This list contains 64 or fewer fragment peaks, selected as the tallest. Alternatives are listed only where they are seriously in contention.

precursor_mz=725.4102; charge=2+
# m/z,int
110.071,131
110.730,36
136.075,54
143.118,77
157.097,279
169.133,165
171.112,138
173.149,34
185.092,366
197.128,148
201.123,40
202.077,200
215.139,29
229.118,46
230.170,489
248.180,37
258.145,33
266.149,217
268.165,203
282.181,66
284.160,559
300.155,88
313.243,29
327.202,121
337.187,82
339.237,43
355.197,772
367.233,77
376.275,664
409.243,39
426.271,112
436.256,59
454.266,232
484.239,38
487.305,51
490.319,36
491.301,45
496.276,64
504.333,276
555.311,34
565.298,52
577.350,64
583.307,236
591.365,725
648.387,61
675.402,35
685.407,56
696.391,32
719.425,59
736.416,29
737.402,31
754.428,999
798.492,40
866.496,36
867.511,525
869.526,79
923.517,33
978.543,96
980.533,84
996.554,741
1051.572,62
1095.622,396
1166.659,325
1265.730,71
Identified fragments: 754.428: y4, 355.197: b4, 996.554: y6, 591.365: y3, 376.275: y1, 284.160: b3, 867.511: y5, 230.170: intact tag, 1095.622: y7, 185.092: b2, 1166.659: y8, 157.097: a2, 504.333: y2, 583.307: b6, 454.266: b5, 266.149: b3-H2O, 268.165: int(PVA), 169.133: int(PV-CO), 197.128: int(PV), 171.112: int(VA), 327.202: a4, 426.271: a5, 978.543: y6-H2O, 300.155: int(AVE), 337.187: b4-H2O, 143.118: int(VA-CO), 367.233: int(PVAV), 1265.730: y9, 496.276: int(PVAVE), 436.256: b5-H2O, 136.075: imm. Y, 565.298: b6-H2O, 487.305: y2-NH3, 229.118: int(VE), 201.123: int(VE-CO), 555.311: a6, 696.391: b7, 737.402: y4-NH3, 736.416: y4-H2O
First choice: SPVAVEIYSQK(+229.16) (0.99)
Modifications: a TMT 6/10/11-plex tag on K11
Calculated monoisotopic mass: 1448.8078 Da
Mass error: -1.3 ppm
Backbone bonds with an ion: 9 of 10
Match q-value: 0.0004
Observed mass: 1448.806 Da
Stretches of unproven order: S1-P2

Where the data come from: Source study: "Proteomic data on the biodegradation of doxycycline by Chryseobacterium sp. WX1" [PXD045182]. The sample analysed here came from Chryseobacterium sp. P567. Conditions of this sample: strain: WX1; material: cells; time: 24 h; medium: doxycycline degradation medium. Proteolysis was carried out with trypsin. Acquisition details: instrument Orbitrap Exploris 480, fragmentation HCD.